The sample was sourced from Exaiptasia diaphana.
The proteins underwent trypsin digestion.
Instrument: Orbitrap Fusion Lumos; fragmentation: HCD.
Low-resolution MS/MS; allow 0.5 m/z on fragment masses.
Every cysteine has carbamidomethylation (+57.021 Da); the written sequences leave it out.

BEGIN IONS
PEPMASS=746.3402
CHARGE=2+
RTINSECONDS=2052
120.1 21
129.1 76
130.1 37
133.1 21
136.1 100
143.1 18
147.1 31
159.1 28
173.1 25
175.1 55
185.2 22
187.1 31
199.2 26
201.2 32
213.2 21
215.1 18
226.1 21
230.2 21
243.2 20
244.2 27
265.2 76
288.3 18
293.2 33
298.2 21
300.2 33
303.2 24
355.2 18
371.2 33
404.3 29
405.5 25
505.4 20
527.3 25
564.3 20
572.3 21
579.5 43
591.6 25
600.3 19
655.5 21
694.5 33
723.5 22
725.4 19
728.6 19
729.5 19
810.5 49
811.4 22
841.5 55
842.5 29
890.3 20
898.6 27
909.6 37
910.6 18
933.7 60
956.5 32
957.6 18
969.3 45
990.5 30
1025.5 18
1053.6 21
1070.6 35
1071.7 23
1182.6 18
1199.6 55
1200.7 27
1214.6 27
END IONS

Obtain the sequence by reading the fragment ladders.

A neutral mass of 1490.666 Da follows from the precursor at m/z 746.3402 with charge 2+.

Reading from the C-terminal end, the y series starts at water plus a proton (19.018):
y1 175.1: +156.1 = R
y2 303.2: +128.1 = K/Q
y4 579.5: +276.3 = tentatively E + F, or E + M(+15.99), or L/I + Y, order unknown
y5 694.5: +115.0 = D
y6 841.5: +147.0 = F
y7 956.5: +115.0 = D
y8 1070.6: +114.1 = N
y9 1199.6: +129.0 = E
Step from the last y ion to MH+: 292.1 = tentatively E + Y, order unknown

Result: [gap 292.1]ENDFD[gap 276.3](K/Q)R, incomplete where a mass is shown.

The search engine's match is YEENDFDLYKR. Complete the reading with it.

The gap of 292.1 is YE, calculated 292.106.
The gap of 276.3 is LY, calculated 276.147.
Total: 1490.668 Da calculated, 1490.666 Da from the precursor.

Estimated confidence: 99%
What each peak is: 120.1 (imm(F)), 175.1 (y(1)), 265.2 (a(2)), 293.2 (b(2)), 303.2 (y(2)), 404.3 (b(3)-18), 579.5 (y(4)), 600.3 (y(9)^2), 694.5 (y(5)), 841.5 (y(6)), 842.5 (y(6)+i), 956.5 (y(7)), 957.6 (y(7)+i), 1070.6 (y(8)), 1071.7 (y(8)+i), 1182.6 (y(9)-17), 1199.6 (y(9)), 1200.7 (y(9)+i)